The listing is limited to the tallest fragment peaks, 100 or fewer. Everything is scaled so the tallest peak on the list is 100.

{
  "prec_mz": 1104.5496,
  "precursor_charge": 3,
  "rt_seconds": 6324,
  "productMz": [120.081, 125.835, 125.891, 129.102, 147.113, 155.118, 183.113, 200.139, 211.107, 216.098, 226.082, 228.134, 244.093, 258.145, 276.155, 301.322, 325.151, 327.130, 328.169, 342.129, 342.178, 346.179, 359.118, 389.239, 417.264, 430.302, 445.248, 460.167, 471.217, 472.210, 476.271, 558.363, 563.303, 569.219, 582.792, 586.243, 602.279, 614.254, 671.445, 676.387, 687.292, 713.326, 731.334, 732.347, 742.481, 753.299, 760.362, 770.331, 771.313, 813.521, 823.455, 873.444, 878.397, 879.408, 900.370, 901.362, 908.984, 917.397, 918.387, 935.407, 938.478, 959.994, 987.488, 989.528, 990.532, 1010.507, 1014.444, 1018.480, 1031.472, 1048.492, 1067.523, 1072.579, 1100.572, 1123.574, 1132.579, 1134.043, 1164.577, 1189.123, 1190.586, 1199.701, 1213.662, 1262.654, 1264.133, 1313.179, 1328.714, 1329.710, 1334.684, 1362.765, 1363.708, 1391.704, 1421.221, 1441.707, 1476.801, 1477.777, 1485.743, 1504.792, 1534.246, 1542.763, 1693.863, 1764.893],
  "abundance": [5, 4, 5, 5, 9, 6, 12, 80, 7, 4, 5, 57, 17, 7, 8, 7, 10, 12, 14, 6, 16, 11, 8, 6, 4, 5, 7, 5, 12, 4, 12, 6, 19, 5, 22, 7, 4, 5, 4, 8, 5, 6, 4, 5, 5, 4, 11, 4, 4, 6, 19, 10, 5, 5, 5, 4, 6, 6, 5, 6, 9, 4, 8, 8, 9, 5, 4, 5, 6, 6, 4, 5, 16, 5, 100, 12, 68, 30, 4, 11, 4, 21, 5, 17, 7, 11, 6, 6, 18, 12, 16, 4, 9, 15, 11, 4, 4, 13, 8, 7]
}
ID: NLNEDTTFLPFTREELGGLPEDFLSSLEK
Certainty: 0.99
Next best: n/a
Mass error: +0.7 ppm
Matched intensity: 70%
Order not fixed by the main ion series: N1-L2, P10-F11, R13-E15, G18-L19
Peaks accounted for: 120.081 [F immonium], 129.102 [y(1)-H2O], 147.113 [y(1)], 200.139 [a(2)], 211.107 [b(2)-NH3], 216.098 [internal-NE-CO], 226.082 [internal-NE-H2O], 228.134 [b(2)], 244.093 [internal-NE], 258.145 [y(2)-H2O], 276.155 [y(2)], 325.151 [b(3)-NH3], 342.129 [internal-PED], 342.178 [b(3)], 359.118 [internal-NED], 389.239 [y(3)], 460.167 [internal-NEDT], 471.217 [b(4)], 476.271 [y(4)], 563.303 [y(5)], 569.219 [b(5)-NH3], 582.792 [y(10)^2], 586.243 [b(5)], 602.279 [internal-PEDFL], 676.387 [y(6)], 687.292 [b(6)], 760.362 [internal-PFTREE], 770.331 [b(7)-H2O], 771.313 [b(7)-NH3], 823.455 [y(7)], 917.397 [b(8)-H2O], 918.387 [b(8)-NH3], 935.407 [b(8)], 938.478 [y(8)], 959.994 [y(17)^2], 1010.507 [y(18)^2], 1031.472 [b(9)-NH3], 1048.492 [b(9)], 1067.523 [y(9)], 1123.574 [y(20)-H2O^2], 1132.579 [y(20)^2], 1164.577 [y(10)], 1189.123 [y(21)^2], 1262.654 [y(22)^2], 1313.179 [y(23)^2], 1334.684 [y(12)], 1363.708 [y(24)^2], 1391.704 [y(13)], 1421.221 [y(25)^2], 1485.743 [y(26)^2], 1504.792 [y(14)], 1534.246 [y(27)-NH3^2], 1542.763 [y(27)^2]
Probable second peptide in the scan: MTLVASEDYGDTLAAIQGLLK (2+, m/z 1105.07): 346.179 [b(3)], 430.302 [y(4)], 445.248 [b(4)], 558.363 [y(5)], 671.445 [y(6)], 742.481 [y(7)], 813.521 [y(8)], 1199.701 [y(12)], 1362.765 [y(13)], 1693.863 [y(16)], 1764.893 [y(17)]

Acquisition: The sample derives from Mus musculus. Experimental condition: strain: C57BL/10J; extract: SDS lysate, MED FASP LysC and trypsin digest. The proteins were cleaved with trypsin. Mass spectrometer Q Exactive HF, fragmentation HCD.